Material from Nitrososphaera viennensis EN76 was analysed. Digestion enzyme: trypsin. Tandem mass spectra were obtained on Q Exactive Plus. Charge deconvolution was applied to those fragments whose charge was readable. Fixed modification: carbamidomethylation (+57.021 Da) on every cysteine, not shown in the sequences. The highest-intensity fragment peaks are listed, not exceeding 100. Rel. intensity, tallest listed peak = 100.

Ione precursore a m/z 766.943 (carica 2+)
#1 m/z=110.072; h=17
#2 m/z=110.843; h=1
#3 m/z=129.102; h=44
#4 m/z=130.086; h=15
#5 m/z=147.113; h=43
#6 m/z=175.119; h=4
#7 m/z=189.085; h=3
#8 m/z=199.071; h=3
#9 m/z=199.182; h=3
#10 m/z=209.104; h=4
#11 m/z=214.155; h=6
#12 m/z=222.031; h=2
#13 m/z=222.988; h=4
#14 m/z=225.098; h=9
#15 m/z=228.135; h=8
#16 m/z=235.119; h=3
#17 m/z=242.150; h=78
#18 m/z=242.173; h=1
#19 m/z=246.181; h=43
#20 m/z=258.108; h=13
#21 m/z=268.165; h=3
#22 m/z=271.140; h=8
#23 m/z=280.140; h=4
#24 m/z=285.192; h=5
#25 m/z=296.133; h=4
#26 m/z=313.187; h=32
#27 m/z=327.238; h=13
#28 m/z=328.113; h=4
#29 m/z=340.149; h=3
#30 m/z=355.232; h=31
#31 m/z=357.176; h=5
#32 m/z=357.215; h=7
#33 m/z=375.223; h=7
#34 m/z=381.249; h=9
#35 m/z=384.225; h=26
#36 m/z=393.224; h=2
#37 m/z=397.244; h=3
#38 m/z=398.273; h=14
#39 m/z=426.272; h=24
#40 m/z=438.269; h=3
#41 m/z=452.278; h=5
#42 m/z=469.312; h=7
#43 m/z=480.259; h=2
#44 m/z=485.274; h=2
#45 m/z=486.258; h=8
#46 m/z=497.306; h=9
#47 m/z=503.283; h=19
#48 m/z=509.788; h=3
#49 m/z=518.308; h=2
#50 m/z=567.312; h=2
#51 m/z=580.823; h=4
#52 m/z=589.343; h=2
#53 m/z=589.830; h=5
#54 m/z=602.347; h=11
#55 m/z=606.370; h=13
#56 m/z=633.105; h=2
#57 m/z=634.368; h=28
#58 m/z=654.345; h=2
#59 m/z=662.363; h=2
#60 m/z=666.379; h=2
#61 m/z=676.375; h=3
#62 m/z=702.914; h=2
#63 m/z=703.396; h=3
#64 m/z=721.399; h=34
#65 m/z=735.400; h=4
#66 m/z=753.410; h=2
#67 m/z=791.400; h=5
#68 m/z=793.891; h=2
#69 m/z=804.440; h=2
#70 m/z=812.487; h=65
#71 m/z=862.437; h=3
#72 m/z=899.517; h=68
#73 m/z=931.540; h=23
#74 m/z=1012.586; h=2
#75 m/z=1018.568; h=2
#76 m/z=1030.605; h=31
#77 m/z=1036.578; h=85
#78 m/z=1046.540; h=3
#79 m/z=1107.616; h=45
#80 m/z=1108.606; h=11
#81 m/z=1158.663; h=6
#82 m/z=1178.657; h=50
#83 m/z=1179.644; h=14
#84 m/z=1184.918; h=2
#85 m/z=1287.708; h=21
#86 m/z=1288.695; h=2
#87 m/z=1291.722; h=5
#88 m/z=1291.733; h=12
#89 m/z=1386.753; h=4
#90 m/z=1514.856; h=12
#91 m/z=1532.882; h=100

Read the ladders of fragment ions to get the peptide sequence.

Neutral precursor mass: 1531.871 Da, from m/z 766.943 at charge 2+.

Start at 19.018 (water plus a proton) and follow the y series from the C-terminus:
y1 147.113: +128.095 = K
y2 246.181: +99.068 = V
y3 375.223: +129.042 = E
y4 503.283: +128.060 = Q
y5 602.347: +99.064 = V
y7 812.487: +210.140 = a gap (could be L/I + P, in either order)
y8 899.517: +87.030 = S
y9 1036.578: +137.061 = H
y10 1107.616: +71.038 = A
y11 1178.657: +71.041 = A
y12 1291.733: +113.076 = L/I
Subtract the last y ion from the whole peptide (MH+): 241.15 = a gap (could be L/I + Q, in either order)

Beginning at a proton (1.007), read the b ions from the N-terminus:
b? 242.150: +241.143 = a gap (could be L/I + Q, in either order)
b? 355.232: +113.082 = L/I
b? 426.272: +71.040 = A
b? 497.306: +71.034 = A
b? 634.368: +137.062 = H
b? 721.399: +87.031 = S
b? 931.540: +210.141 = a gap (could be L/I + P, in either order)
b? 1030.605: +99.065 = V
b? 1158.663: +128.058 = Q
b? 1287.708: +129.045 = E
The whole peptide (MH+ - H2O) lies 227.16 above the last b ion, matching a gap (could be K + V, in either order)

These steps get as far as [241.143 Da]LAAHS[210.141 Da]VQEVK, leaving the gaps open. Each L may be isoleucine.

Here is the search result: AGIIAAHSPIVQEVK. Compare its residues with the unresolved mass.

241.143: AGI, 241.143 by calculation
210.141: PI, 210.137 by calculation
Its calculated mass is 1531.872 Da, and the precursor gives 1531.871.

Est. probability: 99%
Ion assignments:
147.113  y1+
246.181  y2+
375.223  y3+
503.283  y4+
602.347  y5+
812.487  y7+
899.517  y8+
1036.578  y9+
1107.616  y10+
1178.657  y11+
589.830  y11++
1291.733  y12+
702.914  y13++
242.150  b3+
355.232  b4+
426.272  b5+
497.306  b6+
634.368  b7+
721.399  b8+
931.540  b10+
1030.605  b11+
1158.663  b12+
1287.708  b13+
129.102  y1-H2O+
130.086  y1-NH3+
357.215  y3-H2O+
485.274  y4-H2O+
486.258  y4-NH3+
1018.568  y9-H2O+
509.788  y9-H2O++
580.823  y11-H2O++
703.396  b8-H2O+
1012.586  b11-H2O+
214.155  a3+
327.238  a4+
398.273  a5+
469.312  a6+
606.370  a7+
1532.882  precursor+
209.104  AH internal
225.098  HS internal
228.135  VQ internal
258.108  QE internal
280.140  AAH internal
296.133  AHS internal
357.176  VQE internal
393.224  IAAH internal
397.244  SPIV internal
438.269  PIVQ internal
567.312  PIVQE internal
666.379  PIVQEV internal
110.072  imm(H)